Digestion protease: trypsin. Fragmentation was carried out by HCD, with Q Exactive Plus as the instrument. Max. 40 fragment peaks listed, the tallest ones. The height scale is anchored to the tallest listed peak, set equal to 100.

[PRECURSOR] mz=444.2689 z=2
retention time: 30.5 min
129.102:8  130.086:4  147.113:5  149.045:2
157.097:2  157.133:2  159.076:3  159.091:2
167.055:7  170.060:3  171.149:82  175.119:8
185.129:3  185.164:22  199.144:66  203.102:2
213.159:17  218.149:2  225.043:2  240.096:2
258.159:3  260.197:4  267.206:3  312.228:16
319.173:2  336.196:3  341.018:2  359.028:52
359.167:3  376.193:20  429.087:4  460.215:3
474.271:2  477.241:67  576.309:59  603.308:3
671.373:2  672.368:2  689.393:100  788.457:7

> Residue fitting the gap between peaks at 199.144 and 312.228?
Taking the difference yields 113.084, in agreement with leucine or isoleucine (L/I), residue mass 113.084.

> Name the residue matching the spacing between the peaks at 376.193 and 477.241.
Spacing 101.048 -> threonine (T), residue mass 101.048.

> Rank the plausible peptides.
#1 VVIVTGGSR (secure)

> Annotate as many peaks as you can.
159.08 (int(TG)), 171.15 (a2), 175.12 (y1), 185.16 (int(VI-CO)), 199.14 (b2), 213.16 (int(VI)), 312.23 (b3), 319.17 (y3), 336.20 (y7-H2O²⁺), 359.17 (y4-NH3), 376.19 (y4), 460.22 (y5-NH3), 477.24 (y5), 576.31 (y6), 672.37 (y7-NH3), 689.39 (y7), 788.46 (y8)